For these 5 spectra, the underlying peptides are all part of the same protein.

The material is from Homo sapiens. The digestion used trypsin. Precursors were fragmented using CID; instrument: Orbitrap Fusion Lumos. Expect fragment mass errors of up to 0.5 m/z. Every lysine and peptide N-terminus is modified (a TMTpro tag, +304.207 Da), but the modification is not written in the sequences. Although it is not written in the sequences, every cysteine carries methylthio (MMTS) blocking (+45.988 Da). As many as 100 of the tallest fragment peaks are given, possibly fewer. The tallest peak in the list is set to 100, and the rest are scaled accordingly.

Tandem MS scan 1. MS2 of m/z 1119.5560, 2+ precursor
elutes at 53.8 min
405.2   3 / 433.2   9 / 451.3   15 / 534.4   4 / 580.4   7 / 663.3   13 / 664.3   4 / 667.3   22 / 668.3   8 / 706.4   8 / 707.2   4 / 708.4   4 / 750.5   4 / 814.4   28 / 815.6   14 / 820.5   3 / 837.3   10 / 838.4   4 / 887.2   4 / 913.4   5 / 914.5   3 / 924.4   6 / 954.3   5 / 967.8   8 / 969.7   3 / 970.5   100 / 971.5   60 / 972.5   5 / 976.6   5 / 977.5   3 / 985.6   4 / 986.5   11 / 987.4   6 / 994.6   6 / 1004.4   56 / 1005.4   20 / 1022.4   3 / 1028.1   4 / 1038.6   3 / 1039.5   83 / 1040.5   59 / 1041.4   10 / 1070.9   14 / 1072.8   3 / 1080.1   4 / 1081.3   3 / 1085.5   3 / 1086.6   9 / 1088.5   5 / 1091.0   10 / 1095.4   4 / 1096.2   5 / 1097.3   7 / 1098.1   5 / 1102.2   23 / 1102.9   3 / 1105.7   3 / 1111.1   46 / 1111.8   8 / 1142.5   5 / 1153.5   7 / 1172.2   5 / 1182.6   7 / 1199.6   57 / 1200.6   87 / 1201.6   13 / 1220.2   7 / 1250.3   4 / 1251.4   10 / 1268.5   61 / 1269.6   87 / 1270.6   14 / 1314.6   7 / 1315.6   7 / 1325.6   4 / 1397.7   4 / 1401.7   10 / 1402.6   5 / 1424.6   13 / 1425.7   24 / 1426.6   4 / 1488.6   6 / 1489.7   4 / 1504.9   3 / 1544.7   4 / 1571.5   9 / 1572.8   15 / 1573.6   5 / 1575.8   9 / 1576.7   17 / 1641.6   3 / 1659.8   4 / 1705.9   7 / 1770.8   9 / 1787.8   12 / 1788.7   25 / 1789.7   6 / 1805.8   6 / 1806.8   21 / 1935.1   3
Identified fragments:
m/z 405.2: a1+
m/z 433.2: b1+
m/z 451.3: y1+
m/z 534.4: b2+
m/z 580.4: y2+
m/z 663.3: b3+
m/z 664.3: b3+ isotope
m/z 667.3: y3+
m/z 668.3: y3+ isotope
m/z 750.5: b4+
m/z 814.4: y4+
m/z 815.6: y4+ isotope
m/z 820.5: b5-NH3+
m/z 837.3: b5+
m/z 838.4: b5+ isotope
m/z 913.4: y5+
m/z 914.5: y5+ isotope
m/z 924.4: b6+
m/z 970.5: y6+
m/z 971.5: y6+ isotope
m/z 1022.4: b7-NH3+
m/z 1039.5: b7+
m/z 1040.5: b7+ isotope
m/z 1085.5: y7+
m/z 1142.5: y8+
m/z 1153.5: b9+
m/z 1182.6: y9-NH3+
m/z 1199.6: y9+
m/z 1251.4: b10-NH3+
m/z 1268.5: b10+
m/z 1314.6: y10+
m/z 1315.6: y10+ isotope
m/z 1325.6: b11+
m/z 1401.7: y11+
m/z 1402.6: y11+ isotope
m/z 1424.6: b12+
m/z 1575.8: y13+
m/z 1641.6: b14-NH3+
m/z 1770.8: b15-NH3+
m/z 1787.8: b15+
m/z 1788.7: y15-NH3+
m/z 1789.7: y15-NH3+ isotope
m/z 1805.8: y15+
Likeliest peptide: QTESSSDGGDGVFSEK
Conf.: 99%

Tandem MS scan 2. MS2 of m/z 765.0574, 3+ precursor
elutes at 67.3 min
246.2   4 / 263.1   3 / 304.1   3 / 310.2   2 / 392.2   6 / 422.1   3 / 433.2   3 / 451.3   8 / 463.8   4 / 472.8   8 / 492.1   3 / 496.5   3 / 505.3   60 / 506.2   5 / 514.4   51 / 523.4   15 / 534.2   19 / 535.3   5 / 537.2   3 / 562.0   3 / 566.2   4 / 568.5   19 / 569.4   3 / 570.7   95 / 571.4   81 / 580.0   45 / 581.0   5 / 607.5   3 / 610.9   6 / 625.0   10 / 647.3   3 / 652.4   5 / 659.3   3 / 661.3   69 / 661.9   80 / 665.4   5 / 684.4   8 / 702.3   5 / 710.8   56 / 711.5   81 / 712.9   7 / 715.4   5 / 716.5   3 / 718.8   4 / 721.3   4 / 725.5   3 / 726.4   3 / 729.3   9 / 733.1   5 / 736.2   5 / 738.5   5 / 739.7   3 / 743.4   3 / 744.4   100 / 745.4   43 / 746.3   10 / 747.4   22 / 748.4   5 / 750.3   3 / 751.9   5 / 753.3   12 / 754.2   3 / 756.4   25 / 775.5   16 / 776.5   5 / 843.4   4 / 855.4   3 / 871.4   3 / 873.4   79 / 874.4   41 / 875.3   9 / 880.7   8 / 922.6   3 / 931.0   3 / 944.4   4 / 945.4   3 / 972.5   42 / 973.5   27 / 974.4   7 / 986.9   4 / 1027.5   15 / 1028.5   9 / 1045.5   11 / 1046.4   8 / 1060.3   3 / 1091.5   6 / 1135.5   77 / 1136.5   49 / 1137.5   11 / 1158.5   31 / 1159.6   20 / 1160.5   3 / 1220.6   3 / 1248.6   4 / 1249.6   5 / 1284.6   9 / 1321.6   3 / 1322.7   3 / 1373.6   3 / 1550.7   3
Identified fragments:
m/z 304.1: y2+
m/z 392.2: a1+
m/z 433.2: y3+
m/z 472.8: b7++
m/z 523.4: b8++
m/z 534.2: y4+ or b3+
m/z 568.5: y9++
m/z 570.7: b9-H2O++
m/z 580.0: b9++
m/z 625.0: y10++
m/z 647.3: y5+
m/z 661.3: b10++
m/z 710.8: b11++
m/z 744.4: y6+
m/z 745.4: y6+ isotope
m/z 775.5: b12++
m/z 843.4: b6+
m/z 855.4: y7-H2O+
m/z 873.4: y7+
m/z 874.4: y7+ isotope
m/z 880.7: b14++ or y15++
m/z 931.0: b15++
m/z 944.4: b7+
m/z 945.4: b7+ isotope
m/z 972.5: y8+
m/z 973.5: y8+ isotope
m/z 1027.5: b8-H2O+
m/z 1028.5: b8-H2O+ isotope
m/z 1045.5: b8+
m/z 1046.4: b8+ isotope
m/z 1135.5: y9+
m/z 1136.5: y9+ isotope
m/z 1158.5: b9+
m/z 1159.6: b9+ isotope
m/z 1248.6: y10+
m/z 1321.6: b10+
m/z 1322.7: b10+ isotope
Likeliest peptide: DGGPPDTTIYVEPITEER
Conf.: 99%

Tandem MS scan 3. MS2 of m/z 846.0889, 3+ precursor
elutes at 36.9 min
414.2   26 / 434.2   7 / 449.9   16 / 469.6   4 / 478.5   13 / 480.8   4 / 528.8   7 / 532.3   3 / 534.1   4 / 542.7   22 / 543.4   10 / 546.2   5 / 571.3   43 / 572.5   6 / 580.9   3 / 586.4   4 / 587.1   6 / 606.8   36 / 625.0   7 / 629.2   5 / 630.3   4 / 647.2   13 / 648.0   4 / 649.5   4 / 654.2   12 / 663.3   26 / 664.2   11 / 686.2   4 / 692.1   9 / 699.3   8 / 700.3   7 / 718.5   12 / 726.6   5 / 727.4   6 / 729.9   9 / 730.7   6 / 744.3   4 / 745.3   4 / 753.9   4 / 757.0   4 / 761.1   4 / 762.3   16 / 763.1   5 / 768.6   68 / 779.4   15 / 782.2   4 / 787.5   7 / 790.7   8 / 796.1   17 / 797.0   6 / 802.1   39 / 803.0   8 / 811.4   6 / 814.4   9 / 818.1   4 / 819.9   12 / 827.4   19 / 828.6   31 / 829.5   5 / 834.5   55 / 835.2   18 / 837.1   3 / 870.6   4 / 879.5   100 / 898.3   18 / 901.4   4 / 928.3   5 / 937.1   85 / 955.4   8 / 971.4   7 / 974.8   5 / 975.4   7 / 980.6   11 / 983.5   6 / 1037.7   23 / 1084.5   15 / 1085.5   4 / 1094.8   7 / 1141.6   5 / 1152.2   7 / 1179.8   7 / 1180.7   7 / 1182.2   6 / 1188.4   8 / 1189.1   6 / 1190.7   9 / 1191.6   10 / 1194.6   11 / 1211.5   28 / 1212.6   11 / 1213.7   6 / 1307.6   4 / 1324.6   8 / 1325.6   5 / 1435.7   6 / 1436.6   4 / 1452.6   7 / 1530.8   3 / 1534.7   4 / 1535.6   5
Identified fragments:
m/z 414.2: b5++
m/z 434.2: b1+
m/z 449.9: b6++
m/z 478.5: b7++
m/z 542.7: b8++
m/z 571.3: b2+ or b9++
m/z 606.8: b10++
m/z 647.2: y6-NH3+
m/z 648.0: y6-NH3+ isotope
m/z 663.3: b11++ or y9++
m/z 664.2: y6+
m/z 692.1: b15+++
m/z 699.3: b4+
m/z 762.3: y7-NH3+ or b17-H2O+++
m/z 768.6: b17+++
m/z 779.4: y7+
m/z 802.1: b18+++
m/z 819.9: y13++
m/z 827.4: b5+
m/z 879.5: b12++
m/z 898.3: b6+
m/z 937.1: b13++
m/z 955.4: b7+
m/z 980.6: b14++
m/z 983.5: y17++
m/z 1037.7: b15++
m/z 1084.5: b8+
m/z 1141.6: b9+
m/z 1152.2: b17++
m/z 1194.6: b10-H2O+ or y8-NH3+
m/z 1211.5: y8+
m/z 1324.6: y9+
m/z 1452.6: y11+
Likeliest peptide: EHGAQAGEGALKDSNNDTN
Conf.: 99%

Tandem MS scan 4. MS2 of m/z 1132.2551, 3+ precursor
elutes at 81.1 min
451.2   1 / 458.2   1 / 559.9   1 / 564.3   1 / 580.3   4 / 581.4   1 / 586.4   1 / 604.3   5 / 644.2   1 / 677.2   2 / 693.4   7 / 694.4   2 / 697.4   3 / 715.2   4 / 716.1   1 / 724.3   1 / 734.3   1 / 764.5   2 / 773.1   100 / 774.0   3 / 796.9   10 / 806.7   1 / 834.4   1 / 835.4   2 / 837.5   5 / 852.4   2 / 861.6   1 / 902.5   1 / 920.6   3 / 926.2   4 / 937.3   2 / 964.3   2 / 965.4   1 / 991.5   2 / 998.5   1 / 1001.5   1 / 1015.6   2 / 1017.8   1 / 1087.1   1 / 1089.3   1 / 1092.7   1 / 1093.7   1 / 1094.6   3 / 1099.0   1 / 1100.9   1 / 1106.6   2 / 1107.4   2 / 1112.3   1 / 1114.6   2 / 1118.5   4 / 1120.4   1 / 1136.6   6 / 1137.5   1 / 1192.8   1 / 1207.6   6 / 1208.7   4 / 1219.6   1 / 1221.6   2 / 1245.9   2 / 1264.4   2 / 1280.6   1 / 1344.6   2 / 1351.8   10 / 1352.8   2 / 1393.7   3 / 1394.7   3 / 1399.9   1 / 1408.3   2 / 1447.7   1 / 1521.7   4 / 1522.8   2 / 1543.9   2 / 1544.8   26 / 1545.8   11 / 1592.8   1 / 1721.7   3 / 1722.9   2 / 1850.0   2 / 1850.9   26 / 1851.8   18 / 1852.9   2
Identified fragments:
m/z 580.3: y2+
m/z 581.4: y2+ isotope
m/z 604.3: b10++
m/z 693.4: y3+
m/z 694.4: y3+ isotope
m/z 697.4: b11++
m/z 764.5: b5+
m/z 773.1: y11++
m/z 796.9: b13++
m/z 837.5: y12++
m/z 920.6: y5+
m/z 926.2: b15++
m/z 937.3: y14++
m/z 991.5: y6+
m/z 1094.6: y16++
m/z 1118.5: b9-H2O+
m/z 1136.6: b9+
m/z 1137.5: b9+ isotope
m/z 1207.6: b10+
m/z 1208.7: b10+ isotope
m/z 1351.8: b23++
m/z 1393.7: b11+
m/z 1394.7: b11+ isotope
m/z 1408.3: b24++
m/z 1521.7: b12+
m/z 1522.8: b12+ isotope
m/z 1544.8: y11+
m/z 1545.8: y11+ isotope
m/z 1592.8: b13+
m/z 1721.7: b14+
m/z 1722.9: b14+ isotope
m/z 1850.9: b15+
m/z 1851.8: b15+ isotope
Likeliest peptide: TSALSASTLAWQAEEPPEDDANIIEK
Conf.: 99%

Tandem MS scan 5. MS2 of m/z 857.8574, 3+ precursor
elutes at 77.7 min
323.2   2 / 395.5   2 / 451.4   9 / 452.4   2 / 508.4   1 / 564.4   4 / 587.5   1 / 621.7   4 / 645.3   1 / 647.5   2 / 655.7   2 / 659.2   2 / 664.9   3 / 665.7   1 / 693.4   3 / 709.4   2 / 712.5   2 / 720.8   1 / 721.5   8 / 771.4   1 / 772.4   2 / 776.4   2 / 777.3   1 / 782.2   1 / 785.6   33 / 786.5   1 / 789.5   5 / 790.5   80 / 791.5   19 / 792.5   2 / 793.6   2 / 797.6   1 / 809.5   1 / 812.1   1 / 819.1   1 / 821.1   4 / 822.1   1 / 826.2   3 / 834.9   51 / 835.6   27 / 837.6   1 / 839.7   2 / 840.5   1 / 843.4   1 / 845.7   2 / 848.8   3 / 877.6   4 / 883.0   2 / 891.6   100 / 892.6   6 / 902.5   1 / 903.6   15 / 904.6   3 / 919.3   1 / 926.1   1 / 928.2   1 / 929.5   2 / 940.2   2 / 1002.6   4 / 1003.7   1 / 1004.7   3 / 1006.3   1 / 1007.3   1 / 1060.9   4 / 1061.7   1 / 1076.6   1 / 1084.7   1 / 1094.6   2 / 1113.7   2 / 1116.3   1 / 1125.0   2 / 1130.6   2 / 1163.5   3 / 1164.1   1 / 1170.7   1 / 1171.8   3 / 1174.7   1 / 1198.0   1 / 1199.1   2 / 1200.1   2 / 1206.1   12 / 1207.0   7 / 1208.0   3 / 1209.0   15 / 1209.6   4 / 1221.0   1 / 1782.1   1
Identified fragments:
m/z 451.4: y1+
m/z 452.4: y1+ isotope
m/z 564.4: y2+
m/z 664.9: b6++
m/z 693.4: y3+
m/z 785.6: b8++
m/z 790.5: y4+
m/z 791.5: y4+ isotope
m/z 826.2: b9-H2O++
m/z 834.9: b9++
m/z 891.6: b10++
m/z 903.6: y5+
m/z 904.6: y5+ isotope
m/z 940.2: b11++
m/z 1002.6: y6+
m/z 1003.7: y6+ isotope
m/z 1004.7: b12++
m/z 1782.1: b10+
Likeliest peptide: VKEFESLQVLPEIK
Conf.: 99%

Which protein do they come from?
Chromodomain-helicase-DNA-binding protein 6 (CHD6, Q8TD26).